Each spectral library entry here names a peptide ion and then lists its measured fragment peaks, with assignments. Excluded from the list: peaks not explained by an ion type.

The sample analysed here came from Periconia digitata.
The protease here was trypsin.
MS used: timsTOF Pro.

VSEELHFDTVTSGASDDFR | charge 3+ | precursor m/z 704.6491
427.683  28 (y8++);
552.235  26 (y4);
629.798  12 (b11++);
639.267  64 (y5);
692.812  13 (b13-H2O++);
698.654  15 (precursor-H2O+++);
710.307  60 (y6);
767.331  88 (y7);
769.335  8 (y14-NH3++);
854.357  94 (y8);
955.409  100 (y9);
1030.472  8 (a9);
1040.466  43 (b9-H2O);
1058.473  88 (b9);
1139.532  11 (b10-H2O);
1157.544  43 (b10);
1473.697  15 (b14);
1925.852  20 (y17);
2012.874  28 (y18);
2111.940  45 (precursor)
Confidence: 0.99